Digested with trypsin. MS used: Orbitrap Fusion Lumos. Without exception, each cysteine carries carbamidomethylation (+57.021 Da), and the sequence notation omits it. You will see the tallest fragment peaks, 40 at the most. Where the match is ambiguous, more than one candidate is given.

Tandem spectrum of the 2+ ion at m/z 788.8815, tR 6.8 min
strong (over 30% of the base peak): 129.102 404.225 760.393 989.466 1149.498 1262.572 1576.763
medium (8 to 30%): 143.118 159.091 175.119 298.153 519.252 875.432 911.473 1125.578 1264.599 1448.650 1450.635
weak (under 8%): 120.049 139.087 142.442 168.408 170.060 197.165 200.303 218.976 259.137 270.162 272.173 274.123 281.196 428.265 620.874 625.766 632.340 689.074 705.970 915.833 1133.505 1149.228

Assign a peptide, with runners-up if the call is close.
KWLCNDQIDAGTR
Reliability: very high

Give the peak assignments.
- parent, 1576.76
- y(10), 1149.50
- y(11), 1262.57
- y(4), 404.23
- y(7), 760.39
- y(9), 989.47
- b(2)-NH3, 298.15
- imm W, 159.09
- y(12), 1448.65
- y(5), 519.25
- y(1), 175.12
- b(3), 428.27
- y(6), 632.34
- int LC, 274.12
- y(2)-NH3, 259.14

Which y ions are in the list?
y1, y4, y5, y6, y7, y9, y10, y11 and y12.

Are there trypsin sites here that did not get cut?
1, on the C-terminal side of K1.

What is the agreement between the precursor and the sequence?
The m/z calculates to 788.8805, so the error is +1.3 ppm.

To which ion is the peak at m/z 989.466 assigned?
The annotation at m/z 989.466 is y(9), which stands for the last 9 residues (NDQIDAGTR), charge 1+.